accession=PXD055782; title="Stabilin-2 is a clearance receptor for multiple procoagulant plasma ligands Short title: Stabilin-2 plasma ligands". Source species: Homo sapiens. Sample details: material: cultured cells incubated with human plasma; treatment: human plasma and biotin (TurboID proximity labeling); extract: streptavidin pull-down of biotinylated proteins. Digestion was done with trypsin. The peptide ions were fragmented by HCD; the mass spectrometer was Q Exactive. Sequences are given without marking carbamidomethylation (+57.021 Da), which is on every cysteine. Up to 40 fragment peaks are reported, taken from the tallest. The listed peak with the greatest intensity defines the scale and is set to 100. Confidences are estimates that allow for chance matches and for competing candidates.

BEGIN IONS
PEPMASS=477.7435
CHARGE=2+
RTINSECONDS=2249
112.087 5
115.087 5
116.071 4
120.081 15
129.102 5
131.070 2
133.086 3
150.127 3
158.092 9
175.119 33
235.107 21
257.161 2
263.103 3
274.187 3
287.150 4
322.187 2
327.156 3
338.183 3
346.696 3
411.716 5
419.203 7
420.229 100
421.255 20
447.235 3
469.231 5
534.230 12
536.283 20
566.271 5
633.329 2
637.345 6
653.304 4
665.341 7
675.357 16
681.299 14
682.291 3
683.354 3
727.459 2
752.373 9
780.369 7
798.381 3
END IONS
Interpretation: DFRDFVR (prob. 0.99)
Molecular formula: C43H63N13O12
Precursor mass error: +0.6 ppm
Intensity explained: 84%
Protein's organism: Homo sapiens
Peak identities:
immonium R-NH3: 112.087
immonium F: 120.081
y1-NH3: 158.092
y1: 175.119
a2: 235.107
y2-NH3: 257.161
b2: 263.103
y2: 274.187
y5-NH3^2: 338.183
y5^2: 346.696
y6-NH3^2: 411.716
b3: 419.203
y6^2: 420.229
y3: 421.255
prec-NH3^2: 469.231
b4: 534.230
y4: 536.283
int. FRDF: 566.271
a5: 653.304
y5-NH3: 675.357
b5: 681.299
a6: 752.373
b6: 780.369